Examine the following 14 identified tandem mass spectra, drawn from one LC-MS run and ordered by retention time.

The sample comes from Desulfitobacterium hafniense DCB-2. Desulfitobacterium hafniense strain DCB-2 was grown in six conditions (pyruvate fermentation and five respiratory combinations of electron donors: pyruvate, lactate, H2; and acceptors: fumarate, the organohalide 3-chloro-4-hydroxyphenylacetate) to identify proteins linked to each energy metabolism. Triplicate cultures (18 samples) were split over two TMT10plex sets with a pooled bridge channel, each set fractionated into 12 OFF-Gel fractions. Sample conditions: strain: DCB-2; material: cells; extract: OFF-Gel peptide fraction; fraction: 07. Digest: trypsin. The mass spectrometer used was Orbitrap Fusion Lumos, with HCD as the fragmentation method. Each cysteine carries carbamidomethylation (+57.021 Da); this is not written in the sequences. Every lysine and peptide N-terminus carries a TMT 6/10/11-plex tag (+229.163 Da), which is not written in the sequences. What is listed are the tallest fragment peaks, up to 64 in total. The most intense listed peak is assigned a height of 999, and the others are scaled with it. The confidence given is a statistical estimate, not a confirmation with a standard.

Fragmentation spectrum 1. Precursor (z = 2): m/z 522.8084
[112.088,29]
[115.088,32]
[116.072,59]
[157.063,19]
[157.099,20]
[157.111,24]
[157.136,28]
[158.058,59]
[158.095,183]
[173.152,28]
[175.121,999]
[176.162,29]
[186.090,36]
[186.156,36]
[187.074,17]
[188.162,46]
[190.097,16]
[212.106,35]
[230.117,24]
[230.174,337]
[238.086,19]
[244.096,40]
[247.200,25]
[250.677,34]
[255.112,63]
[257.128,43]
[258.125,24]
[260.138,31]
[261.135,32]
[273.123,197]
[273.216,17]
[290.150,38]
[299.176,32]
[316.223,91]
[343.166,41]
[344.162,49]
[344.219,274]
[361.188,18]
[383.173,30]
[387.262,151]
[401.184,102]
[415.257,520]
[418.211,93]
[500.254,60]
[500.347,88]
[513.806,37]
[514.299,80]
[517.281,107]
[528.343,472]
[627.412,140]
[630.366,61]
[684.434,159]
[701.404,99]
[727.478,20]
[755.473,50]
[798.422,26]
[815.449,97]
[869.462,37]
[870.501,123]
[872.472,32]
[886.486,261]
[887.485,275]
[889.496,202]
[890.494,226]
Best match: NAIVGADR
Confidence in the match: almost certain
Modified residues: only the fixed ones | Chemical formula: C41[13C]4H78N13[15N]O14 | Mass error: +9.2 ppm | Taxon: Desulfitobacterium hafniense
Peaks accounted for: y1 = 175.121, b2 = 415.257, b3 = 528.343, whole tag = 230.174, b1 = 344.219, y2-NH3 = 273.123, y1-NH3 = 158.095, b5 = 684.434, a2 = 387.262, b4 = 627.412, b7 = 870.501, y5 = 517.281, y4-NH3 = 401.184, y7 = 701.404, y4 = 418.211, a1 = 316.223, a3 = 500.347, precursor-NH3^2 = 514.299, y6 = 630.366, y5-NH3 = 500.254, b6 = 755.473, y3-NH3 = 344.162, int VGAD = 343.166, int GAD = 244.096, y2 = 290.150, precursor-H2O^2 = 513.806, immonium R-NH3 = 112.088, y1-H2O = 157.111, a6 = 727.478, int VG = 157.099, y3 = 361.188, int AD = 187.074

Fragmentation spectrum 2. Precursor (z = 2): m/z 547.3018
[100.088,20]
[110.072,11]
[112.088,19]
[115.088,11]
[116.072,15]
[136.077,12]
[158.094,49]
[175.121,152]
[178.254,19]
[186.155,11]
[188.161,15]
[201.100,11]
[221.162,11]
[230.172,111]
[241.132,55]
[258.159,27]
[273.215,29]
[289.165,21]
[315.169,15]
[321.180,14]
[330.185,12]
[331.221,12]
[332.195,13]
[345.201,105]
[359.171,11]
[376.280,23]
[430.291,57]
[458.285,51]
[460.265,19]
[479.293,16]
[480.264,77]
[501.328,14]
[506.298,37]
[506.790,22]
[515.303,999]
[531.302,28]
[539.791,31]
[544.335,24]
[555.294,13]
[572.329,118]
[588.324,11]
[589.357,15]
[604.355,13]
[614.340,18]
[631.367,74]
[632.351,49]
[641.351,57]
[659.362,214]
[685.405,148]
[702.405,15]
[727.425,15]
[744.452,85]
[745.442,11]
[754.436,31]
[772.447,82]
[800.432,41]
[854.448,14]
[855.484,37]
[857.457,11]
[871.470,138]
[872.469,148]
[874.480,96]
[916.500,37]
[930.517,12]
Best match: DINSLM(+15.99)R
Confidence in the match: highly likely
Modified residues: oxidation on M6 | Chemical formula: C42[13C]4H81N12[15N]O15S | Mass error: +8.2 ppm | Taxon: Desulfitobacterium hafniense
Peaks accounted for: precursor-CH4SO^2 = 515.303, b4 = 659.362, y1 = 175.121, y6-CH4SO = 685.405, b3 = 572.329, whole tag = 230.172, b1 = 345.201, a5 = 744.452, b5 = 772.447, a4 = 631.367, b4-H2O = 641.351, a2 = 430.291, b2 = 458.285, y1-NH3 = 158.094, b6-CH4SO = 855.484, b5-H2O = 754.436, y2-CH4SO = 258.159, a3 = 544.335, immonium R-NH3 = 112.088, int INS = 315.169

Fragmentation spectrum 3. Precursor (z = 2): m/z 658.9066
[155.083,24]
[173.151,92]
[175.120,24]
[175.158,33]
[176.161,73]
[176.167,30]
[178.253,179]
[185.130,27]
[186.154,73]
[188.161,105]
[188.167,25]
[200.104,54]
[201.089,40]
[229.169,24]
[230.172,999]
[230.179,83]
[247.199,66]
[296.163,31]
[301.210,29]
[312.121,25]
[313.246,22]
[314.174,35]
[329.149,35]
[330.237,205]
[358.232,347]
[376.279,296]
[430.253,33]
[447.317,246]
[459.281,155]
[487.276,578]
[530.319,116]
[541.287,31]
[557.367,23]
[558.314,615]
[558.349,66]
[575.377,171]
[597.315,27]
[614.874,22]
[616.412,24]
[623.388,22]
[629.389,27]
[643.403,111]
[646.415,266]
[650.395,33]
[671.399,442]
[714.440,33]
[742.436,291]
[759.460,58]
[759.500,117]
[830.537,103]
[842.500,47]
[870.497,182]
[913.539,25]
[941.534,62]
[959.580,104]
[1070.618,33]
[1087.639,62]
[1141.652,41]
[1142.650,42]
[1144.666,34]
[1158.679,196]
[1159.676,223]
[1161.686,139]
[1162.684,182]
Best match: QEALAQAK
Confidence in the match: almost certain
Modified residues: only the fixed ones | Chemical formula: C52[13C]8H103N13[15N]2O17 | Mass error: +9.2 ppm | Taxon: Desulfitobacterium hafniense
Peaks accounted for: whole tag = 230.172, b3 = 558.314, b2 = 487.276, b4 = 671.399, b1 = 358.232, y1 = 376.279, b5 = 742.436, y4 = 646.415, y2 = 447.317, a1 = 330.237, b6 = 870.497, y3 = 575.377, a2 = 459.281, y5 = 759.500, a3 = 530.319, a4 = 643.403, y7 = 959.580, y6 = 830.537, y3-NH3 = 558.349, b7 = 941.534, int AQ = 200.104, a6 = 842.500, int EA = 201.089, int EAL = 314.174, a5 = 714.440, precursor-NH3^2 = 650.395, b3-NH3 = 541.287, int EAL-H2O = 296.163, int AL = 185.130, y4-NH3 = 629.389, a7 = 913.539, y3-H2O = 557.367

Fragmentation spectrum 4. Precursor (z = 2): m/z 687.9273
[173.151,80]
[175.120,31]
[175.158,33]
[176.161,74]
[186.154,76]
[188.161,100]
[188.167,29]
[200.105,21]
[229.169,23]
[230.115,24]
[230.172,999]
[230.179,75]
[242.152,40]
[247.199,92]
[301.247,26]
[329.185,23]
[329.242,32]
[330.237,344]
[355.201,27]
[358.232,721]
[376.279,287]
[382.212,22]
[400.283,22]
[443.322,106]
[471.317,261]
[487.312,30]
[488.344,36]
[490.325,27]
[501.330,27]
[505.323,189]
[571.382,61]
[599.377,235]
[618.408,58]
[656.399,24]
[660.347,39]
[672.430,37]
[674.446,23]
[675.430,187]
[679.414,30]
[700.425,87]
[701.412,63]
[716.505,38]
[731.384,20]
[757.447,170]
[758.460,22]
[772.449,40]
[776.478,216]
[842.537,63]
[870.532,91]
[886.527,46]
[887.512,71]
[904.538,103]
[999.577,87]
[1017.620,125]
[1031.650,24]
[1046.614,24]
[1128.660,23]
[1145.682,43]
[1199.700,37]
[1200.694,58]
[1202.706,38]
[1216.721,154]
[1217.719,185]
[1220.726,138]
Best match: QIQTGIEK
Confidence in the match: almost certain
Modified residues: only the fixed ones | Chemical formula: C55[13C]8H109N13[15N]2O18 | Mass error: +8.5 ppm | Taxon: Desulfitobacterium hafniense
Peaks accounted for: whole tag = 230.172, b1 = 358.232, a1 = 330.237, y1 = 376.279, b2 = 471.317, b3 = 599.377, y5 = 776.478, y2 = 505.323, y4 = 675.430, b5 = 757.447, y7 = 1017.620, a2 = 443.322, y6 = 904.538, b6 = 870.532, b4 = 700.425, b7 = 999.577, y6-NH3 = 887.512, a6 = 842.537, a3 = 571.382, y3 = 618.408, y6-H2O = 886.527, int IQ = 242.152, a4 = 672.430, y2-H2O = 487.312, precursor-NH3^2 = 679.414, int QT = 230.115

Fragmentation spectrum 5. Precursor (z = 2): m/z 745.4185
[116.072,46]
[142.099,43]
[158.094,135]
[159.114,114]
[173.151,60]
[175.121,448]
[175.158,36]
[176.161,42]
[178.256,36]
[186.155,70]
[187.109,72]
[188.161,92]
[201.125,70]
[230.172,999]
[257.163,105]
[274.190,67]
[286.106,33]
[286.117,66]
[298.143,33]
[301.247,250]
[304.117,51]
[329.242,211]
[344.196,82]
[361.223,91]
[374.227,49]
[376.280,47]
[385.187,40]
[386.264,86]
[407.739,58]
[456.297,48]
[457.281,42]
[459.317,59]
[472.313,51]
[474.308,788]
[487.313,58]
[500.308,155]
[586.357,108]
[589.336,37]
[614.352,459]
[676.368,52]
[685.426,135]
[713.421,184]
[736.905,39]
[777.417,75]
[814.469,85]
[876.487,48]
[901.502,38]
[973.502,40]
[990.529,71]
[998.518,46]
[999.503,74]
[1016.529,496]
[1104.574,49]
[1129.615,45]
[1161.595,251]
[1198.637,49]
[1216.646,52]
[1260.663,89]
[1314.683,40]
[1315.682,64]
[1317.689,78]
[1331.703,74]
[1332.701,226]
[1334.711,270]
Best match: VGNNVTSDISVR
Confidence in the match: almost certain
Modified residues: only the fixed ones | Chemical formula: C59[13C]4H109N18[15N]O22 | Mass error: +8.4 ppm | Taxon: Desulfitobacterium hafniense
Peaks accounted for: whole tag = 230.172, y4 = 474.308, b8 = 1016.529, b4 = 614.352, y1 = 175.121, y11 = 1161.595, a1 = 301.247, b1 = 329.242, b5 = 713.421, b3 = 500.308, y1-NH3 = 158.094, a5 = 685.426, int SV-CO = 159.114, a4 = 586.357, y2-NH3 = 257.163, y3 = 361.223, b2 = 386.264, b6 = 814.469, y3-NH3 = 344.196, y7 = 777.417, b8-NH3 = 999.503, int SV = 187.109, y9 = 990.529, int VT = 201.125, y2 = 274.190, int GNN = 286.117, b10 = 1216.646, y6 = 676.368, int TSD = 304.117, a3 = 472.313, b10-H2O = 1198.637, y10 = 1104.574, y8 = 876.487, y4-H2O = 456.297, b8-H2O = 998.518, b9 = 1129.615, y4-NH3 = 457.281, y9-NH3 = 973.502, int GNNV = 385.187, precursor-NH3^2 = 736.905, b7 = 901.502, y5 = 589.336, int TSD-H2O = 286.106

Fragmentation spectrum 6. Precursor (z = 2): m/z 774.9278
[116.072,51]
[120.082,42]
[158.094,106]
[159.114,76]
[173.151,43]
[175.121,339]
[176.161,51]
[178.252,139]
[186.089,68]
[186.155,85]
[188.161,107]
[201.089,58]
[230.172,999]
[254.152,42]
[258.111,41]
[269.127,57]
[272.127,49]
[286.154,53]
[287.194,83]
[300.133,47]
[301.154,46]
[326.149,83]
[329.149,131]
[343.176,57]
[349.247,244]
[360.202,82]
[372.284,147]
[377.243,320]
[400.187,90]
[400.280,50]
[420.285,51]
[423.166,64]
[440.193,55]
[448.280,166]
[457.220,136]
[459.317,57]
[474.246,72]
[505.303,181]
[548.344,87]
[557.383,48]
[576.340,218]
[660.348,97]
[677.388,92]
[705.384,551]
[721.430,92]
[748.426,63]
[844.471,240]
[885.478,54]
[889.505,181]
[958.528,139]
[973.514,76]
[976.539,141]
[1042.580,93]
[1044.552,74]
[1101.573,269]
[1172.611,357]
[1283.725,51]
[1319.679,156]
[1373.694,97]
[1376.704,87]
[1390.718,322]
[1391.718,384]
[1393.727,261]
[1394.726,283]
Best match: FAGAEAISVNGQR
Confidence in the match: almost certain
Modified residues: only the fixed ones | Chemical formula: C64[13C]4H110N19[15N]O21 | Mass error: +9.8 ppm | Taxon: Desulfitobacterium hafniense
Peaks accounted for: whole tag = 230.172, b5 = 705.384, y12 = 1172.611, y1 = 175.121, b1 = 377.243, y11 = 1101.573, a1 = 349.247, y8 = 844.471, b4 = 576.340, b7 = 889.505, b3 = 505.303, b2 = 448.280, b8 = 976.539, b8-H2O = 958.528, y4-NH3 = 457.220, int AGAE = 329.149, y1-NH3 = 158.094, y6 = 660.348, a5 = 677.388, a4 = 548.344, y3 = 360.202, y9 = 973.514, y10 = 1044.552, y4 = 474.246, int GQ = 186.089, int AE = 201.089, y3-NH3 = 343.176, y2-NH3 = 286.154, a2 = 420.285, int AEA = 272.127, int NGQ = 300.133, int SVN = 301.154, immonium F = 120.082, int GAE = 258.111

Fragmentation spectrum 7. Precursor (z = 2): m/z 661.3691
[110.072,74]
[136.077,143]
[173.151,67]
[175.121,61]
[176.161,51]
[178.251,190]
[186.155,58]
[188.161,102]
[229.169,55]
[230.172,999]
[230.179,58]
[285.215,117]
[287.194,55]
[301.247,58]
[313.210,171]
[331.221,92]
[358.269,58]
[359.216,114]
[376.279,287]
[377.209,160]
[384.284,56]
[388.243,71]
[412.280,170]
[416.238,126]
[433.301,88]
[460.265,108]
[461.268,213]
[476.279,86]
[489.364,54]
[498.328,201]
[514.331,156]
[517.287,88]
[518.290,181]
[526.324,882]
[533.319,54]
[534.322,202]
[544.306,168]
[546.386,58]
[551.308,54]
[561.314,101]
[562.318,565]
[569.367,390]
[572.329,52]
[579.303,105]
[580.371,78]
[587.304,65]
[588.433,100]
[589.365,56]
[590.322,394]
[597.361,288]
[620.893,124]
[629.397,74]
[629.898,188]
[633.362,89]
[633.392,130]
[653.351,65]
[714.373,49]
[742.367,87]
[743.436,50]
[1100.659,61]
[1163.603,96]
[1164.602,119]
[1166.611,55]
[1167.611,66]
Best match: GEYYFGK
Confidence in the match: highly likely
Modified residues: only the fixed ones | Chemical formula: C58[13C]8H94N10[15N]2O16 | Mass error: +8.8 ppm | Taxon: Desulfitobacterium hafniense
Peaks accounted for: whole tag = 230.172, y1 = 376.279, immonium Y = 136.077, b2 = 416.238, b3 = 579.303, y2 = 433.301, b4 = 742.367, y3 = 580.371, a2 = 388.243, y1-H2O = 358.269, b1 = 287.194, a3 = 551.308, y4 = 743.436, a4 = 714.373

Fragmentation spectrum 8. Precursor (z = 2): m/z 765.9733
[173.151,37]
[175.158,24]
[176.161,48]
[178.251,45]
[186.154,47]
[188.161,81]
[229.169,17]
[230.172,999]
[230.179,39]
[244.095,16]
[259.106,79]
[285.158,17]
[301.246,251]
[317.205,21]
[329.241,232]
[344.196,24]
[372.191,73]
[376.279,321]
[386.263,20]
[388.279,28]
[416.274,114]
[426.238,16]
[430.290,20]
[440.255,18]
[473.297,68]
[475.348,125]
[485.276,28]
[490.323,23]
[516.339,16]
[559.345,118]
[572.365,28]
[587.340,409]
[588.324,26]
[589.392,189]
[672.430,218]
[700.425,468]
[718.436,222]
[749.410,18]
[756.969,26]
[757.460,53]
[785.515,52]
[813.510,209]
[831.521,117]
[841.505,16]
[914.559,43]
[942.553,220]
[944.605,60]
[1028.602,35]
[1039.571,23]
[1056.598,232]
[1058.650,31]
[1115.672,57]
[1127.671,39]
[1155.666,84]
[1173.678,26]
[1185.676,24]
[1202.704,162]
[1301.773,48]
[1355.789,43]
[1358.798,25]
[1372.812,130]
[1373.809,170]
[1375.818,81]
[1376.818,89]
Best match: VSGNLIENVK
Confidence in the match: almost certain
Modified residues: only the fixed ones | Chemical formula: C62[13C]8H121N15[15N]2O20 | Mass error: +9.0 ppm | Taxon: Desulfitobacterium hafniense
Peaks accounted for: whole tag = 230.172, b5 = 700.425, b4 = 587.340, y1 = 376.279, a1 = 301.246, b1 = 329.241, b8 = 1056.598, y4 = 718.436, b7 = 942.553, a5 = 672.430, b6 = 813.510, y3 = 589.392, y9 = 1202.704, y2 = 475.348, a4 = 559.345, y5 = 831.521, b2 = 416.274, b9 = 1155.666, int SGN = 259.106, int SGNL = 372.191, b3 = 473.297, y6 = 944.605, y8 = 1115.672, precursor-NH3^2 = 757.460, a6 = 785.515, a7 = 914.559, a9 = 1127.671, a8 = 1028.602, y7 = 1058.650, a2 = 388.279, y3-NH3 = 572.365, precursor-H2O^2 = 756.969, y9-NH3 = 1185.676, b8-NH3 = 1039.571, int GNL = 285.158, int EN = 244.095

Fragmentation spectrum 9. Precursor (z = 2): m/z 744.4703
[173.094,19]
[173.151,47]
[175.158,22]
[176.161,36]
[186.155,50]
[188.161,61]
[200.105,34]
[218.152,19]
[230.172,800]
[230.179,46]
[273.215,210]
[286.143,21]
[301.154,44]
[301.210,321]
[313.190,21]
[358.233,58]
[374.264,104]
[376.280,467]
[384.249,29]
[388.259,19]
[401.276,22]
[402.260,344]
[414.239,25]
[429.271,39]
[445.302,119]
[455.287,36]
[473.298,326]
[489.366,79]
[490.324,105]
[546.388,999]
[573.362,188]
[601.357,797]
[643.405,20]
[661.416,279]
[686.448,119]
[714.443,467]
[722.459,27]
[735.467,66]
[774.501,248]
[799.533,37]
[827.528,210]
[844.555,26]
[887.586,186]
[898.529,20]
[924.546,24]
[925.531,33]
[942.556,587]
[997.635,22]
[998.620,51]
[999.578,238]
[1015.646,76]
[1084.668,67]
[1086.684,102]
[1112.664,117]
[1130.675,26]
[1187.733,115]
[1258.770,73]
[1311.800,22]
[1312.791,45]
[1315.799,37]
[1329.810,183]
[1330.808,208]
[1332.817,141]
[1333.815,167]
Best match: ATAQLLDGIK
Confidence in the match: almost certain
Modified residues: only the fixed ones | Chemical formula: C61[13C]8H120N14[15N]2O19 | Mass error: +9.1 ppm | Taxon: Desulfitobacterium hafniense
Peaks accounted for: y3 = 546.388, whole tag = 230.172, b4 = 601.357, b7 = 942.556, b5 = 714.443, y1 = 376.280, b2 = 402.260, b3 = 473.298, b1 = 301.210, y4 = 661.416, y5 = 774.501, b8 = 999.578, a1 = 273.215, b6 = 827.528, a4 = 573.362, y6 = 887.586, a5 = 686.448, a3 = 445.302, b9 = 1112.664, y9 = 1187.733, a2 = 374.264, y8 = 1086.684, y2 = 489.366, y7 = 1015.646, a9 = 1084.668, precursor-H2O^2 = 735.467, y7-NH3 = 998.620, int TAQ = 301.154, a6 = 799.533, b3-H2O = 455.287, int AQ = 200.105, b7-NH3 = 925.531, b2-H2O = 384.249, int TAQL = 414.239, b7-H2O = 924.546, y7-H2O = 997.635, int AQL = 313.190, int LDG = 286.143, y4-H2O = 643.405, int TA = 173.094

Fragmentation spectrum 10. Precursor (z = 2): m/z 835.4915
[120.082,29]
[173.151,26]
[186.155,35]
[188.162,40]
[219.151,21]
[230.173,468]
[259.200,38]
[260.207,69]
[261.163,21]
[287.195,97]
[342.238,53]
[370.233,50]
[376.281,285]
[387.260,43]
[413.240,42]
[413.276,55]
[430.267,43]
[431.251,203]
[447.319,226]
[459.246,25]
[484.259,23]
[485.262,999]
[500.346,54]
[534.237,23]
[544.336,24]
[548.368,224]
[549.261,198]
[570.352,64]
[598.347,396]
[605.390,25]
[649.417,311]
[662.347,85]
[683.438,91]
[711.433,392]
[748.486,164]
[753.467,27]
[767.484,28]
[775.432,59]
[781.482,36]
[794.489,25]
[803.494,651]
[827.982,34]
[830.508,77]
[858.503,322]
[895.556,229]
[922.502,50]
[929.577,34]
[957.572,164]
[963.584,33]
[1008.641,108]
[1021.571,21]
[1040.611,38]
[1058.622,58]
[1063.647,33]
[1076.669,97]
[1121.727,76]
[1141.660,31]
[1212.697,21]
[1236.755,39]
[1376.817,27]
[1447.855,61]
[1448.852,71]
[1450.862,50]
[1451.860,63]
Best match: GM(+15.99)DIIFVTTAK
Confidence in the match: almost certain
Modified residues: oxidation on M2 | Chemical formula: C70[13C]8H130N14[15N]2O21S | Mass error: +9.5 ppm | Taxon: Desulfitobacterium hafniense
Peaks accounted for: b3-CH4SO = 485.262, precursor-CH4SO^2 = 803.494, whole tag = 230.173, b4-CH4SO = 598.347, b5-CH4SO = 711.433, b6-CH4SO = 858.503, y4 = 649.417, y1 = 376.281, y6 = 895.556, y2 = 447.319, y3 = 548.368, b3 = 549.261, y5 = 748.486, b7-CH4SO = 957.572, y7 = 1008.641, b1 = 287.195, b4 = 662.347, y8 = 1121.727, b5 = 775.432, b8-CH4SO = 1058.622, b6 = 922.502, b2-CH4SO = 370.233, y9 = 1236.755, a1 = 259.200, immonium F = 120.082, b7 = 1021.571

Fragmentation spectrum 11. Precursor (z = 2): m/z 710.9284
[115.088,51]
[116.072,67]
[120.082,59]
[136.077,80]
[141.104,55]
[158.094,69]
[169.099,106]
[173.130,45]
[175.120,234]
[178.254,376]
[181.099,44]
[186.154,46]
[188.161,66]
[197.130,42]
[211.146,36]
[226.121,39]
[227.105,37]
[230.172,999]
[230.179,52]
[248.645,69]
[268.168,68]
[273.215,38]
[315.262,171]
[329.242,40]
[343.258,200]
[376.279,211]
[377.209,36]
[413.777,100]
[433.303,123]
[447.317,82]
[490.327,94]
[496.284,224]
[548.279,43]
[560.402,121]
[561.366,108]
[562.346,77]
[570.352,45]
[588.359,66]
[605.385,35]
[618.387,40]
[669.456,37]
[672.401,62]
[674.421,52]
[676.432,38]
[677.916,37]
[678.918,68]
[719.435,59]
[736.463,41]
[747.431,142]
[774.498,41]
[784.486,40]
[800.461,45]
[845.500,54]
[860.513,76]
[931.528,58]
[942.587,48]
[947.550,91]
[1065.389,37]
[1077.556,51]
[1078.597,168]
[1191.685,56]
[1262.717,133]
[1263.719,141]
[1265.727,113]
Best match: IFAGELSVTVR
Confidence in the match: almost certain
Modified residues: only the fixed ones | Chemical formula: C62[13C]4H110N15[15N]O18 | Mass error: +9.4 ppm | Taxon: Desulfitobacterium hafniense
Peaks accounted for: whole tag = 230.172, y1 = 175.120, b1 = 343.258, a1 = 315.262, y10 = 1078.597, b5 = 747.431, b3 = 561.366, b2 = 490.327, b7 = 947.550, b6 = 860.513, y1-NH3 = 158.094, a5 = 719.435, immonium F = 120.082, y9 = 931.528, y6 = 674.421, b4 = 618.387

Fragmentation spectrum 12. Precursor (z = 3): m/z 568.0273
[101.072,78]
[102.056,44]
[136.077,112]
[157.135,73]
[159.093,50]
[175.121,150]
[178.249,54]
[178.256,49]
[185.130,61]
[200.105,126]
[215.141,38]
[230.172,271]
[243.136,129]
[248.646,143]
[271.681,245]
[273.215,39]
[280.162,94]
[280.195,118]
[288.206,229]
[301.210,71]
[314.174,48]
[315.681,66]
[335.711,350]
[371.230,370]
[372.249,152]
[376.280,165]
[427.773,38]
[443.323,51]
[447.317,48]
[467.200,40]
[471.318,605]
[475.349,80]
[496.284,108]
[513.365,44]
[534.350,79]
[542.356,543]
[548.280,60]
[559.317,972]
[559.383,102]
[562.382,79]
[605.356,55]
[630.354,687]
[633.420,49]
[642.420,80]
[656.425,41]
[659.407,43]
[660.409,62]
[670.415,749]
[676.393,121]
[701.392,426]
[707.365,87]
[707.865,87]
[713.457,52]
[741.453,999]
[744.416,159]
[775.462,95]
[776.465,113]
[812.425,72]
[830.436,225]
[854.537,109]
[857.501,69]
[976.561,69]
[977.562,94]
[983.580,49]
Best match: SGAVAEIVIVSAK
Confidence in the match: highly likely
Modified residues: only the fixed ones | Chemical formula: C71[13C]8H138N16[15N]2O22 | Mass error: +9.3 ppm | Taxon: Desulfitobacterium hafniense
Peaks accounted for: y7-NH3^2 = 471.318, whole tag = 230.172, y1 = 376.280, b6 = 744.416, y3 = 534.350, b7 = 857.501, y4 = 633.420, y2 = 447.317, immonium E = 102.056

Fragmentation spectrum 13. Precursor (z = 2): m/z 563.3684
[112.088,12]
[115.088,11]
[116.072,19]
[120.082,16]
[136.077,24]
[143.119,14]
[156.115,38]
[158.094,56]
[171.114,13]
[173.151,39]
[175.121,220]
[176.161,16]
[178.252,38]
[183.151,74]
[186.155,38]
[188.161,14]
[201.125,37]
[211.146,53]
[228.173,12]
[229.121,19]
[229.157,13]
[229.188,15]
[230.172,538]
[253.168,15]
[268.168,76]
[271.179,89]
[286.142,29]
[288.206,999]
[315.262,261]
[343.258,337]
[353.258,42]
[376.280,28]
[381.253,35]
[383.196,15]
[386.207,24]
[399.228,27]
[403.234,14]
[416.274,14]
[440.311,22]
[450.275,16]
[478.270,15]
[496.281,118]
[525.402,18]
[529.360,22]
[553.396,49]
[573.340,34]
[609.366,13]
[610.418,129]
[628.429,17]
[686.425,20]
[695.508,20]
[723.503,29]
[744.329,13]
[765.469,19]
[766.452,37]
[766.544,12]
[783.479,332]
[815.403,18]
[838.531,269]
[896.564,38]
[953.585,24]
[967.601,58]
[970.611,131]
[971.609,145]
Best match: LPLGIDLR
Confidence in the match: almost certain
Modified residues: only the fixed ones | Chemical formula: C49[13C]4H93N12[15N]O13 | Mass error: +9.1 ppm | Taxon: Desulfitobacterium hafniense
Peaks accounted for: y2 = 288.206, whole tag = 230.172, b1 = 343.258, y7 = 783.479, b6 = 838.531, a1 = 315.262, y1 = 175.121, b4 = 610.418, int PLGID = 496.281, y2-NH3 = 271.179, int PLG = 268.168, int PL-CO = 183.151, y1-NH3 = 158.094, int PL = 211.146, b3 = 553.396, y7-NH3 = 766.452, int ID-CO = 201.125, int PLGI = 381.253, y5 = 573.340, int GID = 286.142, b5 = 723.503, int LGID = 399.228, y3-NH3 = 386.207, b2 = 440.311, y6 = 686.425, a5 = 695.508, int ID = 229.121, y7-H2O = 765.469, a3 = 525.402, int LG-CO = 143.119, y3 = 403.234, int PLGIDL = 609.366, int LG = 171.114, immonium R-NH3 = 112.088

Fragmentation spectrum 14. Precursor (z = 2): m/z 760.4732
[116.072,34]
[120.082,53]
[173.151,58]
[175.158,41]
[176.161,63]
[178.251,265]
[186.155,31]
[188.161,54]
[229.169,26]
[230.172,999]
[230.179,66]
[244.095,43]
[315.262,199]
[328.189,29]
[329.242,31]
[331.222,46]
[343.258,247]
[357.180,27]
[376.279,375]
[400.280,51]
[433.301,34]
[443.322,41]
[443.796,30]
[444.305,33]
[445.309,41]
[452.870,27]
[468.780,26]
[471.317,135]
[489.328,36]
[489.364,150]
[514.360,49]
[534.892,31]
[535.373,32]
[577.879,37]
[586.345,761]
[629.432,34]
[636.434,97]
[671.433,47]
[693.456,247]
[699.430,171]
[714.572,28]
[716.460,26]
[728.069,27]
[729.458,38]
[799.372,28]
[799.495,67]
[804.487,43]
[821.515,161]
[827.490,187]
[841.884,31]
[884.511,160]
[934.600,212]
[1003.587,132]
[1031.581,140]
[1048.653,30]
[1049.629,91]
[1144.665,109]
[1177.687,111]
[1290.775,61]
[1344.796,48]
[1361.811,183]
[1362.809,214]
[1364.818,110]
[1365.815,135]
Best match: LQDIQGFLK
Confidence in the match: almost certain
Modified residues: only the fixed ones | Chemical formula: C65[13C]8H120N14[15N]2O18 | Mass error: +9.4 ppm | Taxon: Desulfitobacterium hafniense
Peaks accounted for: whole tag = 230.172, b3 = 586.345, y1 = 376.279, b1 = 343.258, y4 = 693.456, y6 = 934.600, a1 = 315.262, b5 = 827.490, b4 = 699.430, y5 = 821.515, b6 = 884.511, y2 = 489.364, b7 = 1031.581, b2 = 471.317, a7 = 1003.587, y8 = 1177.687, b8 = 1144.665, y3 = 636.434, y7 = 1049.629, a5 = 799.495, immonium F = 120.082, a4 = 671.433, int QD = 244.095, y5-NH3 = 804.487, a2 = 443.322, int QDI = 357.180